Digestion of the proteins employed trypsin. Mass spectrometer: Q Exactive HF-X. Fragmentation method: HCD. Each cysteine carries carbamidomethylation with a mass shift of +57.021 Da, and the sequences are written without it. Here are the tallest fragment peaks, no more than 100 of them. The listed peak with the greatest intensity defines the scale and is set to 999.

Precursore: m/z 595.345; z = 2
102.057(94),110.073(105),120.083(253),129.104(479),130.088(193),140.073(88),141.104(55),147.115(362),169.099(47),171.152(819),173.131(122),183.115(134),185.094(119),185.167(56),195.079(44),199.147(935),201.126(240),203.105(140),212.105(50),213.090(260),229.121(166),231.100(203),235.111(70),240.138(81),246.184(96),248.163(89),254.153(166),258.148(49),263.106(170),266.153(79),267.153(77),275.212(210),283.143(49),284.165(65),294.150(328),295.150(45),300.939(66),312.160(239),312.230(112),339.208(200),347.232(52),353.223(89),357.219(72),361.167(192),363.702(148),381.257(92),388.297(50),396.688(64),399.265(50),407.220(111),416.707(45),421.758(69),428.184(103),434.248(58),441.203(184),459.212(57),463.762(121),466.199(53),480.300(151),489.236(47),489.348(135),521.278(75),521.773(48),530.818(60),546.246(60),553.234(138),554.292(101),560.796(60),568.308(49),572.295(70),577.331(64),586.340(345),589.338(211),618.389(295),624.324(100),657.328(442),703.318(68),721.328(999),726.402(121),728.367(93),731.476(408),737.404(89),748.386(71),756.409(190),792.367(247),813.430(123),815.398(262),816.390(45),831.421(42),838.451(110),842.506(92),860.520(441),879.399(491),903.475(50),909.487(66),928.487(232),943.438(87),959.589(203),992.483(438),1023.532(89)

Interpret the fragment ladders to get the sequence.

The 2+ precursor ion, m/z 595.345, has neutral mass 1188.675 Da.

Stepping through the y ions from the C-terminus, beginning from water plus a proton (19.018):
y1 147.115: +128.097 = K
y2 275.212: +128.097 = K
y3 388.297: +113.085 = L/I
y4 489.348: +101.051 = T
y5 618.389: +129.041 = E
y6 731.476: +113.087 = L/I
y7 860.520: +129.044 = E
y8 959.589: +99.069 = V
Last y ion to whole peptide (MH+): 230.09 = possibly E + T, or M + V (order not shown)

b series | from N-terminus | start H+ (1.007):
b2 231.100: +230.093 = possibly E + T, or M + V (order not shown)
b4 459.212: +228.112 = possibly D + L/I, or E + V, or M + P (order not shown)
b5 572.295: +113.083 = L/I

What the steps support is [230.093]VELETLKK; they leave the rest open. Leu and Ile weigh the same, so both are written L.

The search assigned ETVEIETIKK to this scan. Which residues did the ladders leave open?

230.093: ET, 230.090 by calculation
Its calculated mass is 1188.660 Da, and the precursor gives 1188.675.

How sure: 0.99
Fragment matches: 147.115: y_1, 275.212: y_2, 388.297: y_3, 489.348: y_4, 618.389: y_5, 731.476: y_6, 860.520: y_7, 959.589: y_8, 480.300: y_8^2, 530.818: y_9^2, 231.100: b_2, 459.212: b_4, 572.295: b_5, 129.104: y_1-H2O, 130.088: y_1-NH3, 842.506: y_7-H2O, 421.758: y_7-H2O^2, 213.090: b_2-H2O, 312.160: b_3-H2O, 441.203: b_4-H2O, 554.292: b_5-H2O, 102.057: a_1, 203.105: a_2, 586.340: p-H2O^2
Looks chimeric with: VVISAPASGDM[Oxidation]K (2+, m/z 595.82): 199.147: b_2, 294.150: y_2, 312.230: b_3, 399.265: b_4, 466.199: y_4, 553.234: y_5, 721.328: y_7, 792.367: y_8, 879.399: y_9, 992.483: y_10